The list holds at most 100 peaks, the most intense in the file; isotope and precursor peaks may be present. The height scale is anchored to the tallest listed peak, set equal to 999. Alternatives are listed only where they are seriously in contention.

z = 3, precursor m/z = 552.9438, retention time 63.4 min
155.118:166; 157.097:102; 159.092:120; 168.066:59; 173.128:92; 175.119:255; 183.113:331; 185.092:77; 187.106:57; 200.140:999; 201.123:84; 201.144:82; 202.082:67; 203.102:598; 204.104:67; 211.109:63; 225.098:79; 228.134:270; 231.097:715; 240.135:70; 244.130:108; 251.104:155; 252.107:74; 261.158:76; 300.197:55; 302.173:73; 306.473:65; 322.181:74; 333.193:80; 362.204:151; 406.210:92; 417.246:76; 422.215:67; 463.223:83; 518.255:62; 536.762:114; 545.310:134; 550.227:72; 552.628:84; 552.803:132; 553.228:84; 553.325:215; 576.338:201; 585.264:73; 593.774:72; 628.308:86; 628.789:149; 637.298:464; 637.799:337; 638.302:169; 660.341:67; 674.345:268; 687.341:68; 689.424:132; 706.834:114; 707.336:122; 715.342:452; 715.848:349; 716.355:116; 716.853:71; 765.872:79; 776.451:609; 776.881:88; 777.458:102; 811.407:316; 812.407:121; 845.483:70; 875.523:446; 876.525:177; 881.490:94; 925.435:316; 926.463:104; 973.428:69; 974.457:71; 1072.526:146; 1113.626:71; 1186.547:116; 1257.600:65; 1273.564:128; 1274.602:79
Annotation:
  175.119 y1 +R
  417.246 y3 +LE
  545.310 y4 +Q
  674.345 y5 +E
  811.407 y6 +H
  406.210 y6^2
  925.435 y7 +N
  463.223 y7^2
  1072.526 y8 +F
  536.762 y8^2
  1186.547 y9 +N
  593.774 y9^2
  637.298 y10^2 +S
  715.342 y12^2 +GV
  228.134 b2 +NL
  585.264 y9-NH3^2
  628.789 y10-NH3^2
  706.834 y12-NH3^2
  211.109 b2-NH3
  200.140 a2
  157.097 internal GV
  187.106 internal VS
  202.082 internal SN
  244.130 internal GVS
  252.107 internal NH
  201.144 a2 isotope
  637.799 y10^2 isotope
  638.302 y10^2 2nd isotope
  707.336 y12-NH3^2 isotope
  715.848 y12^2 isotope
  716.355 y12^2 2nd isotope
  716.853 y12^2 3rd isotope
  812.407 y6 isotope
Hits:
  NLGVSNFNHEQLER: 90%
Modifications: none
Molecular formula: C70H109N23O24
Matched intensity: 49%
Bonds covered: 10 of 13
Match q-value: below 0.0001

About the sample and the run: The sample was obtained from Mus musculus. Digestion protease: trypsin. These are HCD spectra acquired on Orbitrap Exploris 480.